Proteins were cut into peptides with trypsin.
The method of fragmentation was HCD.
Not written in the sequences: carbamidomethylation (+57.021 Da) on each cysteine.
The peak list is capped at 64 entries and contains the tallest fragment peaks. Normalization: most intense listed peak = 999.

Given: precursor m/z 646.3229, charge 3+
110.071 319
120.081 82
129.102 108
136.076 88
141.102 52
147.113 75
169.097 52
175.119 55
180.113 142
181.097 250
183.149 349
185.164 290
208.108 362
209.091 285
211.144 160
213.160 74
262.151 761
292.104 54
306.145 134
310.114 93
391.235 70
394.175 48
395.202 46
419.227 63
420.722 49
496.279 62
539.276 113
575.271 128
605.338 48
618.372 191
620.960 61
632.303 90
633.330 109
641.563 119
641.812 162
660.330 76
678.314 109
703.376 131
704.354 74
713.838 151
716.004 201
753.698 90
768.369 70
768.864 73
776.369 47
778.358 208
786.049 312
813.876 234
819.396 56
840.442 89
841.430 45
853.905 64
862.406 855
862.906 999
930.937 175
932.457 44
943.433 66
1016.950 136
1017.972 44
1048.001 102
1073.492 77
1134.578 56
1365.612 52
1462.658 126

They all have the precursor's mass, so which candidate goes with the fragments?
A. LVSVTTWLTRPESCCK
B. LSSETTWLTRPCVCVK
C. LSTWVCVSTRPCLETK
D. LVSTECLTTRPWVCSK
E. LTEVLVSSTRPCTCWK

Candidate D, LVSTECLTTRPWVCSK. Matched fragment ions of the b and y series: 4 for A, 1 for B, 1 for C, 9 for D and 1 for E.

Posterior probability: 99%
Peaks accounted for:
862.91: y14²⁺
185.16: a2
129.10: y1-H2O
147.11: y1
213.16: b2
704.35: y11²⁺
768.86: y12²⁺
853.91: y14-H2O²⁺
819.40: y13²⁺
1134.58: y9
394.18: y3
776.37: y6